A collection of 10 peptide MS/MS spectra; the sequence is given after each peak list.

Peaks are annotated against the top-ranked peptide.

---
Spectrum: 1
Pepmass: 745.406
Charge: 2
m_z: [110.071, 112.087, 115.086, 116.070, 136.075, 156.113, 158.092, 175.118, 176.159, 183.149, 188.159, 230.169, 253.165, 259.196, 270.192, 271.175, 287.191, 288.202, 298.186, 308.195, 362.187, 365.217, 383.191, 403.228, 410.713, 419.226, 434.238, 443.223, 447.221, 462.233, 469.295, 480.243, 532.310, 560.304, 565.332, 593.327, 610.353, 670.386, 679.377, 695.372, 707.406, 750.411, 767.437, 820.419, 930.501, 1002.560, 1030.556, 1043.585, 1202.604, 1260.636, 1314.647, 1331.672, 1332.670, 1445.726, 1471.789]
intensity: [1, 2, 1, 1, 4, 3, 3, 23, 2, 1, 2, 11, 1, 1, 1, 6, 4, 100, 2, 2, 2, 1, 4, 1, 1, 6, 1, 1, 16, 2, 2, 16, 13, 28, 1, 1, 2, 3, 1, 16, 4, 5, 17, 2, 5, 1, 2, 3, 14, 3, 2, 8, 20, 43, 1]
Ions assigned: {"175.118": "y1 +R", "288.202": "y2 +I", "403.228": "y3 +D", "670.386": "y6 +PLG", "767.437": "y7 +P", "930.501": "y8 +Y", "1043.585": "y9 +L", "287.191": "b1 +(tmt)-G", "447.221": "b2 +C(cam)", "560.304": "b3 +L", "820.419": "b5 +YP", "1030.556": "b7 +PL", "1202.604": "b9 +GD", "158.092": "y1-17", "270.192": "y2-18", "271.175": "y2-17", "443.223": "y4-17", "750.411": "y7-17", "259.196": "a1", "419.226": "a2", "532.310": "a3", "1002.560": "a7", "308.195": "int. PPL", "365.217": "int. PPLG", "383.191": "int. PLGD", "480.243": "int. PPLGD", "593.327": "int. PPLGDI", "112.087": "imm(R-17)", "136.075": "imm(Y)", "230.169": "whole tag"}
Proposed peptides:
  (tmt)-GC(cam)LYPPLGDIR - 0.99
Mods: a TMT 6/10/11-plex tag on the N-terminus and carbamidomethylation on C2 | Chemical formula: C64[13C]4H109N16[15N]O18S | Calculated mass: 1488.7962 Da | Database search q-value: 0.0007 | Observed mass: 1488.797 Da | Order not shown by the fragments: P6-L7

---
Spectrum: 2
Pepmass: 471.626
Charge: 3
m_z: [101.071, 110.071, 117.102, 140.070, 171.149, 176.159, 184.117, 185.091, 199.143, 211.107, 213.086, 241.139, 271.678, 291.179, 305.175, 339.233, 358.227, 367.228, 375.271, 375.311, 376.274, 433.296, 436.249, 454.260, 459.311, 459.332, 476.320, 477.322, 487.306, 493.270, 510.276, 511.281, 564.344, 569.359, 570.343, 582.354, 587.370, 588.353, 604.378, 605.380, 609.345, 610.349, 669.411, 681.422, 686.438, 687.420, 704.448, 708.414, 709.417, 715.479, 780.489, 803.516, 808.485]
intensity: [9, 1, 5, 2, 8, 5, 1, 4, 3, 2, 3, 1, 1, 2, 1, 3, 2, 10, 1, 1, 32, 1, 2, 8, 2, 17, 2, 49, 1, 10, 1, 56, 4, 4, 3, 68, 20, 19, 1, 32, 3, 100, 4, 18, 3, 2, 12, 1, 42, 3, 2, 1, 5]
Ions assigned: {"376.274": "y1 +K(tmt)", "477.322": "y2 +T", "605.380": "y3 +Q", "704.448": "y4 +V", "803.516": "y5 +V", "367.228": "b1 +(tmt)-H", "184.117": "b1^2", "454.260": "b2 +S", "511.281": "b3 +G", "610.349": "b4 +V", "709.417": "b5 +V", "808.485": "b6 +V", "459.311": "y2-18", "587.370": "y3-18", "588.353": "y3-17", "686.438": "y4-18", "687.420": "y4-17", "436.249": "b2-18", "493.270": "b3-18", "339.233": "a1", "582.354": "a4", "681.422": "a5", "780.489": "a6", "171.149": "int. VV-28", "199.143": "int. VV", "101.071": "imm(Q)", "110.071": "imm(H)"}
Proposed peptides:
  (tmt)-HSGVVVQTK(tmt) - 0.99
Mods: a TMT 6/10/11-plex tag on the N-terminus and a TMT 6/10/11-plex tag on K9 | Chemical formula: C57[13C]8H111N15[15N]2O17 | Calculated mass: 1411.8553 Da | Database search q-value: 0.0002 | Observed mass: 1411.856 Da | Order not shown by the fragments: none

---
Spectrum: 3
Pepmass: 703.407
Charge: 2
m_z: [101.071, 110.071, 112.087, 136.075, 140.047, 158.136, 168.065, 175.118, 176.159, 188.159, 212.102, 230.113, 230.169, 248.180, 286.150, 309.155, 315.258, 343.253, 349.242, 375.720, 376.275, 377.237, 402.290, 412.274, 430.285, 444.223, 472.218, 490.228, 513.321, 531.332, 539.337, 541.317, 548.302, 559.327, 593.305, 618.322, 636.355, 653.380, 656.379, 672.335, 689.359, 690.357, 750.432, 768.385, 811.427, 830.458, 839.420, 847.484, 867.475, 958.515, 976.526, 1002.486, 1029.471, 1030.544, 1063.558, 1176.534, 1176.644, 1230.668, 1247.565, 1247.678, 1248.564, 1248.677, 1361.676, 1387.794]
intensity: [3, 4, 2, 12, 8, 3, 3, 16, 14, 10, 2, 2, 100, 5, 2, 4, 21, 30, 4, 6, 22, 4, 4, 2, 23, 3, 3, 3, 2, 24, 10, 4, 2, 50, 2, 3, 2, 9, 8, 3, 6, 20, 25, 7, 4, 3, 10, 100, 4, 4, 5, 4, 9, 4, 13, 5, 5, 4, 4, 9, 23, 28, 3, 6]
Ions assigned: {"376.275": "y1 +K(tmt)", "539.337": "y2 +Y", "653.380": "y3 +N", "750.432": "y4 +P", "375.720": "y4^2", "847.484": "y5 +P", "976.526": "y6 +E", "1063.558": "y7 +S", "343.253": "b1 +(tmt)-L", "430.285": "b2 +S", "559.327": "b3 +E", "656.379": "b4 +P", "867.475": "b6 +PN", "1030.544": "b7 +Y", "636.355": "y3-17", "830.458": "y5-17", "958.515": "y6-18", "412.274": "b2-18", "541.317": "b3-18", "315.258": "a1", "402.290": "a2", "531.332": "a3", "212.102": "int. PN", "309.155": "int. PPN", "472.218": "int. PPNY", "136.075": "imm(Y)", "230.169": "whole tag"}
Proposed peptides:
  (tmt)-LSEPPNYK(tmt) - 0.99
Mods: a TMT 6/10/11-plex tag on the N-terminus and a TMT 6/10/11-plex tag on K8 | Chemical formula: C59[13C]8H106N12[15N]2O18 | Calculated mass: 1404.8019 Da | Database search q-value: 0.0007 | Observed mass: 1404.799 Da | Order not shown by the fragments: none

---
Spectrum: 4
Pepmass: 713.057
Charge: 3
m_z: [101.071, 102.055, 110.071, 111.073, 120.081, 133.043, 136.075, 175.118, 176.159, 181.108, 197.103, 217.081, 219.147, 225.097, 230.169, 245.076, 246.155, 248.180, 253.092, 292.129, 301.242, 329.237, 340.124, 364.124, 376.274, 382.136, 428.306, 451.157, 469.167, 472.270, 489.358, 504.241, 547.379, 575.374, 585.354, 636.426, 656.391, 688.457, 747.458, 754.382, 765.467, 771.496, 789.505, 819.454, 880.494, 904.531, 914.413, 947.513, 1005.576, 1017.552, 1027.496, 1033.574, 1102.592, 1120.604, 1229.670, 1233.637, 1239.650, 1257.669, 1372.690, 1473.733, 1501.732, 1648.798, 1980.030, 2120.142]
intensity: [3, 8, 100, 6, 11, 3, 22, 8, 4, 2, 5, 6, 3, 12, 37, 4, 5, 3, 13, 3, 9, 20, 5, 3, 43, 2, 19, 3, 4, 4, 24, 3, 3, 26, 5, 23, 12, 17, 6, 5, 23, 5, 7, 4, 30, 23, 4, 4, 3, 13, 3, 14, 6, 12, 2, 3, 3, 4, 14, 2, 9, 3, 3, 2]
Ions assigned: {"376.274": "y1 +K(tmt)", "489.358": "y2 +I", "636.426": "y3 +F", "765.467": "y4 +E", "880.494": "y5 +D", "1017.552": "y6 +H", "1233.637": "y8 +ES", "329.237": "b1 +(tmt)-V", "428.306": "b2 +V", "575.374": "b3 +F", "688.457": "b4 +L", "789.505": "b5 +T", "904.531": "b6 +D", "1033.574": "b7 +E", "1120.604": "b8 +S", "1257.669": "b9 +H", "1372.690": "b10 +D", "1501.732": "b11 +E", "1648.798": "b12 +F", "747.458": "y4-18", "771.496": "b5-18", "1102.592": "b8-18", "1239.650": "b9-18", "301.242": "a1", "547.379": "a3", "1005.576": "a7", "1229.670": "a9", "1473.733": "a11", "197.103": "int. SH-28", "217.081": "int. TD", "225.097": "int. SH", "245.076": "int. DE", "253.092": "int. HD", "340.124": "int. SHD", "364.124": "int. HDE-18", "382.136": "int. HDE", "469.167": "int. DESH", "102.055": "imm(E)", "110.071": "imm(H)", "120.081": "imm(F)", "230.169": "whole tag", "111.073": "imm(H)+i"}
Proposed peptides:
  (tmt)-VVFLTDESHDEFIK(tmt) - 0.99
Mods: a TMT 6/10/11-plex tag on the N-terminus and a TMT 6/10/11-plex tag on K14 | Chemical formula: C93[13C]8H155N19[15N]2O29 | Calculated mass: 2136.1509 Da | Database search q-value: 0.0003 | Observed mass: 2136.149 Da | Order not shown by the fragments: none

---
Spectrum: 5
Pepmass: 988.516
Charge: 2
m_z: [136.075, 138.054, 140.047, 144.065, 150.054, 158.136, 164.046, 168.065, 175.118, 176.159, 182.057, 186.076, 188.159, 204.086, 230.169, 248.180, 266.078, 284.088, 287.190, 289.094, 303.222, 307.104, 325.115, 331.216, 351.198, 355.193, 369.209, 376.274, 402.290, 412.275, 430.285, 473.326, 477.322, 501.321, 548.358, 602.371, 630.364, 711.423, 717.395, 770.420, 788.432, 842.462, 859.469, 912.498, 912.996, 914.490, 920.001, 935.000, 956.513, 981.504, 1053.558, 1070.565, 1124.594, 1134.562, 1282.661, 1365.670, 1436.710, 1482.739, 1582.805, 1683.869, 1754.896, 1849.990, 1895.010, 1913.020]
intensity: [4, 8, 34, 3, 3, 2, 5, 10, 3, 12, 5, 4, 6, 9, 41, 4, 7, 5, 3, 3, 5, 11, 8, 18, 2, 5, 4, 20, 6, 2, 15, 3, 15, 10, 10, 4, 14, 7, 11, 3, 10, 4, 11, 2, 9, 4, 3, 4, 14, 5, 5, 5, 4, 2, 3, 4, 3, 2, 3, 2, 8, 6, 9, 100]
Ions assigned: {"376.274": "y1 +K(tmt)", "477.322": "y2 +T", "548.358": "y3 +A", "711.423": "y4 +Y", "842.462": "y5 +M", "331.216": "b1 +(tmt)-T", "430.285": "b2 +V", "501.321": "b3 +A", "630.364": "b4 +E", "717.395": "b5 +S", "788.432": "b6 +A", "859.469": "b7 +A", "1134.562": "b9 +QM(ox)", "1053.558": "y7-64", "1124.594": "y8-64", "1282.661": "y10-64", "1482.739": "y12-64", "412.275": "b2-18", "770.420": "b6-18", "1070.565": "b9-64", "303.222": "a1", "402.290": "a2", "473.326": "a3", "602.371": "a4", "956.513": "prec-64^2", "136.075": "imm(Y)", "230.169": "whole tag"}
Proposed peptides:
  (tmt)-TVAESAAQM(ox)MYATK(tmt) - 0.99
Mods: a TMT 6/10/11-plex tag on the N-terminus, oxidation on M9 and a TMT 6/10/11-plex tag on K14 | Chemical formula: C79[13C]8H144N18[15N]2O27S2 | Calculated mass: 1975.0160 Da | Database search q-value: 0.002 | Observed mass: 1975.017 Da | Order not shown by the fragments: Q8-M9

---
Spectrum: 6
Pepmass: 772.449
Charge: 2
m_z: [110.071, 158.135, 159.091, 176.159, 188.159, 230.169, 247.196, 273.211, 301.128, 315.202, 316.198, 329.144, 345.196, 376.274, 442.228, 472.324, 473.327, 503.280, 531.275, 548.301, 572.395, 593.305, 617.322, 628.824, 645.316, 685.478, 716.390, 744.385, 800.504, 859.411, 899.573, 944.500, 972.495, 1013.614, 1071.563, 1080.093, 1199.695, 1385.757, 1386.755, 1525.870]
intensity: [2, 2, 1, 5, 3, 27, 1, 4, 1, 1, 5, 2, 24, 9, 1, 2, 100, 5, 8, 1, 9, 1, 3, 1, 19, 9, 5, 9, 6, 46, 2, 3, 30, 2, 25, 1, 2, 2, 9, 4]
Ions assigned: {"376.274": "y1 +K(tmt)", "473.327": "y2 +P", "572.395": "y3 +V", "685.478": "y4 +L", "800.504": "y5 +D", "899.573": "y6 +V", "1013.614": "y7 +N", "1199.695": "y8 +W", "345.196": "b1 +(tmt)-D", "531.275": "b2 +W", "645.316": "b3 +N", "744.385": "b4 +V", "859.411": "b5 +D", "972.495": "b6 +L", "1071.563": "b7 +V", "503.280": "a2", "617.322": "a3", "716.390": "a4", "944.500": "a6", "301.128": "int. WN", "329.144": "int. NVD", "442.228": "int. NVDL", "159.091": "imm(W)", "230.169": "whole tag"}
Proposed peptides:
  (tmt)-DWNVDLVPK(tmt) - 0.99
Mods: a TMT 6/10/11-plex tag on the N-terminus and a TMT 6/10/11-plex tag on K9 | Chemical formula: C66[13C]8H116N14[15N]2O19 | Calculated mass: 1542.8812 Da | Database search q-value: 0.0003 | Observed mass: 1542.883 Da | Order not shown by the fragments: none

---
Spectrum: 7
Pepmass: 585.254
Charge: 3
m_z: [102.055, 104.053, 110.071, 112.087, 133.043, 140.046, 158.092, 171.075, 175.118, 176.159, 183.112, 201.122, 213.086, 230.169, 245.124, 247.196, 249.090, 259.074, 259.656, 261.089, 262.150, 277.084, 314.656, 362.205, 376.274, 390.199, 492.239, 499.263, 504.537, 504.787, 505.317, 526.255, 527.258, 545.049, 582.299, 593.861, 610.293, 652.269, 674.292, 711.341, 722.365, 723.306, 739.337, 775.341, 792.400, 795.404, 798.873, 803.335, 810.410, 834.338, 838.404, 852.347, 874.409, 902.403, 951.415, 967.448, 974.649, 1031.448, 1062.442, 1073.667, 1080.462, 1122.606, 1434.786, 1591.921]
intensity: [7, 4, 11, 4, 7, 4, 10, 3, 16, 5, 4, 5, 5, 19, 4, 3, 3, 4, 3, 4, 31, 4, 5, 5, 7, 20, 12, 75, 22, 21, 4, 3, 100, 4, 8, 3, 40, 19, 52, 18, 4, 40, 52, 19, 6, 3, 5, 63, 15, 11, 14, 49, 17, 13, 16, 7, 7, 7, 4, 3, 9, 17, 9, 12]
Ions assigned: {"175.118": "y1 +R", "262.150": "y2 +S", "492.239": "y4 +TE", "652.269": "y5 +C(cam)", "723.306": "y6 +A", "852.347": "y7 +E", "951.415": "y8 +V", "1080.462": "y9 +E", "390.199": "b1 +(tmt)-C(cam)", "527.258": "b2 +H", "674.292": "b3 +M(ox)", "803.335": "b4 +E", "902.403": "b5 +V", "1031.448": "b6 +E", "158.092": "y1-17", "245.124": "y2-17", "834.338": "y7-18", "1062.442": "y9-18", "610.293": "b3-64", "739.337": "b4-64", "838.404": "b5-64", "967.448": "b6-64", "362.205": "a1", "499.263": "a2", "775.341": "a4", "874.409": "a5", "249.090": "int. M(ox)E-28", "259.074": "int. M(ox)E-18", "277.084": "int. M(ox)E", "102.055": "imm(E)", "104.053": "imm(M)", "110.071": "imm(H)", "112.087": "imm(R-17)", "133.043": "imm(C(cam))", "230.169": "whole tag"}
Proposed peptides:
  (tmt)-C(cam)HM(ox)EVEAC(cam)TESR - 0.99
Mods: a TMT 6/10/11-plex tag on the N-terminus, carbamidomethylation on C1, oxidation on M3 and carbamidomethylation on C8 | Chemical formula: C65[13C]4H113N20[15N]O26S3 | Calculated mass: 1752.7432 Da | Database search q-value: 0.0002 | Observed mass: 1752.740 Da | Order not shown by the fragments: T9-E10

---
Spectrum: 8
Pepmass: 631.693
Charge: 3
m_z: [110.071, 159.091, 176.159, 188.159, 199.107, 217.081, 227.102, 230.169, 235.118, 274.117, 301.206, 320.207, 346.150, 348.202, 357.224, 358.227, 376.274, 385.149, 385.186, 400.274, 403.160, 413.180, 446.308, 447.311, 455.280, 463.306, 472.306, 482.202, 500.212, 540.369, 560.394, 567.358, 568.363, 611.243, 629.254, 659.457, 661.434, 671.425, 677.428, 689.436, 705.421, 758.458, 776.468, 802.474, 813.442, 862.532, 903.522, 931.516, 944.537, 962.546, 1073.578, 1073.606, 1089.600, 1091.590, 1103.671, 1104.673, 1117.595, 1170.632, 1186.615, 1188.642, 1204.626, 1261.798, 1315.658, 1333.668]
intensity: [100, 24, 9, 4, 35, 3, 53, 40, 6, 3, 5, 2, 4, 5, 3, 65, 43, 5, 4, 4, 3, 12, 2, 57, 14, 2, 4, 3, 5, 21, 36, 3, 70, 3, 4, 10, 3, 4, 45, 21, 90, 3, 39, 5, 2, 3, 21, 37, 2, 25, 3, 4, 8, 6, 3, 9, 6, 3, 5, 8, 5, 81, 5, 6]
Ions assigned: {"376.274": "y1 +K(tmt)", "447.311": "y2 +A", "560.394": "y3 +L", "689.436": "y4 +E", "776.468": "y5 +S", "962.546": "y6 +W", "1091.590": "y7 +E", "1188.642": "y8 +P", "358.227": "b1 +(tmt)-Q", "455.280": "b2 +P", "568.363": "b3 +L", "705.421": "b4 +H", "802.474": "b5 +P", "931.516": "b6 +E", "1117.595": "b7 +W", "1204.626": "b8 +S", "1333.668": "b9 +E", "671.425": "y4-18", "758.458": "y5-18", "944.537": "y6-18", "1073.578": "y7-18", "1170.632": "y8-18", "1186.615": "b8-18", "1315.658": "b9-18", "540.369": "a3", "677.428": "a4", "903.522": "a6", "1089.600": "a7", "199.107": "int. PE-28", "217.081": "int. SE", "227.102": "int. PE", "235.118": "int. HP", "274.117": "int. WS", "348.202": "int. PLH", "385.149": "int. EWS-18", "403.160": "int. EWS", "413.180": "int. PEW", "500.212": "int. PEWS", "629.254": "int. PEWSE", "110.071": "imm(H)", "159.091": "imm(W)", "230.169": "whole tag"}
Proposed peptides:
  (tmt)-QPLHPEWSELAK(tmt) - 0.99
Mods: a TMT 6/10/11-plex tag on the N-terminus and a TMT 6/10/11-plex tag on K12 | Chemical formula: C82[13C]8H139N19[15N]2O23 | Calculated mass: 1892.0562 Da | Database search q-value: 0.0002 | Observed mass: 1892.057 Da | Order not shown by the fragments: none

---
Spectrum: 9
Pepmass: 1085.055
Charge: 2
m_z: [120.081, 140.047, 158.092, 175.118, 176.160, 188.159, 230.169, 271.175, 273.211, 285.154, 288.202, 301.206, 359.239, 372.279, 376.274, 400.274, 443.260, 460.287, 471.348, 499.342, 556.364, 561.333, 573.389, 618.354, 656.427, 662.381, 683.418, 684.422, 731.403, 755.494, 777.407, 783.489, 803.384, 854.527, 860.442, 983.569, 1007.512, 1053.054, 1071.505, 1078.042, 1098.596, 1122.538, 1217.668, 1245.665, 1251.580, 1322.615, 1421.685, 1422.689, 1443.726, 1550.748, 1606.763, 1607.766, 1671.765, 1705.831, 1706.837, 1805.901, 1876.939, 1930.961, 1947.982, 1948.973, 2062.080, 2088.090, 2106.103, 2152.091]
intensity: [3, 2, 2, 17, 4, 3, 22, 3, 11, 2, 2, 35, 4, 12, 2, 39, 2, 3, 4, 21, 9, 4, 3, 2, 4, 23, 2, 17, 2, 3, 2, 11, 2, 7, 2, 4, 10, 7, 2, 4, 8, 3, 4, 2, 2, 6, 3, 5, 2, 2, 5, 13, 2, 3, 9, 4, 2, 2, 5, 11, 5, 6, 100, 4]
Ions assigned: {"175.118": "y1 +R", "288.202": "y2 +L", "359.239": "y3 +A", "460.287": "y4 +T", "561.333": "y5 +T", "662.381": "y6 +T", "777.407": "y7 +D", "1071.505": "y9 +FM(ox)", "301.206": "b1 +(tmt)-A", "400.274": "b2 +V", "499.342": "b3 +V", "556.364": "b4 +G", "684.422": "b5 +Q", "783.489": "b6 +V", "854.527": "b7 +A", "983.569": "b8 +E", "1098.596": "b9 +D", "1245.665": "b10 +F", "158.092": "y1-17", "271.175": "y2-17", "443.260": "y4-17", "860.442": "y8-64", "1007.512": "y9-64", "1122.538": "y10-64", "1251.580": "y11-64", "1322.615": "y12-64", "1421.685": "y13-64", "1606.763": "y15-64", "1705.831": "y16-64", "1443.726": "b12-64", "273.211": "a1", "372.279": "a2", "471.348": "a3", "656.427": "a5", "755.494": "a6", "1217.668": "a10", "1053.054": "prec-64^2", "285.154": "int. VGQ", "120.081": "imm(F)", "230.169": "whole tag"}
Proposed peptides:
  (tmt)-AVVGQVAEDFM(ox)DTTTALR - 0.99
Mods: a TMT 6/10/11-plex tag on the N-terminus and oxidation on M11 | Chemical formula: C90[13C]4H154N23[15N]O32S | Calculated mass: 2168.0986 Da | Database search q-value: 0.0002 | Observed mass: 2168.095 Da | Order not shown by the fragments: none

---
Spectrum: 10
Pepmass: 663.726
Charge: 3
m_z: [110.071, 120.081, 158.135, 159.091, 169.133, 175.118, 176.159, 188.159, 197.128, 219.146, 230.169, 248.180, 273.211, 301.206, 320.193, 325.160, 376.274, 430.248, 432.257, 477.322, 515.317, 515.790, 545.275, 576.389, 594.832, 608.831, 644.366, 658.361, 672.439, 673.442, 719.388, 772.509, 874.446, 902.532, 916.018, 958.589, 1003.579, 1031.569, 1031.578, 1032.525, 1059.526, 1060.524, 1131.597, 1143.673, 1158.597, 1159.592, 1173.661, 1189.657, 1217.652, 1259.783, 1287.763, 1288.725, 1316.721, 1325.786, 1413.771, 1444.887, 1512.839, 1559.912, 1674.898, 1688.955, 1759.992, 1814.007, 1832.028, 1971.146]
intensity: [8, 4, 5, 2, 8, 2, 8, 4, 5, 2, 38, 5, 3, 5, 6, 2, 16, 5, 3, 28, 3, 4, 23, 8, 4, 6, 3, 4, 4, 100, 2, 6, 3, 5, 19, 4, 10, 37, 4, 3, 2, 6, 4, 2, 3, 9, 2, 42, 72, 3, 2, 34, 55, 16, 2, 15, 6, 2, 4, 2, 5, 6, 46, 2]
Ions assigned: {"376.274": "y1 +K(tmt)", "477.322": "y2 +T", "576.389": "y3 +V", "673.442": "y4 +P", "772.509": "y5 +V", "958.589": "y6 +W", "1444.887": "y8 +K(tmt)E", "1559.912": "y9 +D", "1688.955": "y10 +E", "301.206": "b1 +(tmt)-A", "430.248": "b2 +E", "545.275": "b3 +D", "902.532": "b4 +K(tmt)", "1031.578": "b5 +E", "1217.652": "b6 +W", "1316.721": "b7 +V", "1413.771": "b8 +P", "1512.839": "b9 +V", "273.211": "a1", "1003.579": "a5", "1189.657": "a6", "1288.725": "a7", "169.133": "int. VP-28", "197.128": "int. VP", "159.091": "imm(W)", "230.169": "whole tag"}
Proposed peptides:
  (tmt)-AEDK(tmt)EWVPVTK(tmt) - 0.99
Mods: a TMT 6/10/11-plex tag on the N-terminus, a TMT 6/10/11-plex tag on K4 and a TMT 6/10/11-plex tag on K11 | Chemical formula: C83[13C]12H152N17[15N]3O25 | Calculated mass: 1988.1551 Da | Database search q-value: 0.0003 | Observed mass: 1988.156 Da | Order not shown by the fragments: none

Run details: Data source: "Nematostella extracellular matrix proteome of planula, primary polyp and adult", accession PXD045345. Sample organism: Nematostella vectensis. Protein cleavage by trypsin. MS/MS acquired on Q Exactive.